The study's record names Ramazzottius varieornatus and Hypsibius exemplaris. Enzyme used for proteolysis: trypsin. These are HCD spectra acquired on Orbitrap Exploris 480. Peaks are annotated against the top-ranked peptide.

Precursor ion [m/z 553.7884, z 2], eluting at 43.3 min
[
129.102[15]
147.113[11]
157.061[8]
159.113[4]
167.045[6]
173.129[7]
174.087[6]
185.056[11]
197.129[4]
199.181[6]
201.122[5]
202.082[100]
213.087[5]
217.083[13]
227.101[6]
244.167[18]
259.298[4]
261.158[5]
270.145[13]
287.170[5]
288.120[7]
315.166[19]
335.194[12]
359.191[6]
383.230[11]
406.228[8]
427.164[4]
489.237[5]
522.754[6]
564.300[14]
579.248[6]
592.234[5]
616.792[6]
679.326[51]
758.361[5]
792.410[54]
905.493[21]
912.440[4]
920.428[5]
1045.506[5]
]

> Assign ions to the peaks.
y1 +K: 147.113
y3 +ST: 335.194
y4 +A: 406.228
y6 +SA: 564.300
y7 +D: 679.326
y8 +I: 792.410
y9 +I: 905.493
b2 +SN: 202.082
b3 +I: 315.166
y1-H2O: 129.102
b2-NH3: 185.056
a2: 174.087
a3: 287.170

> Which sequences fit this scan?
SNIIDSAASTK
Match confidence: 0.99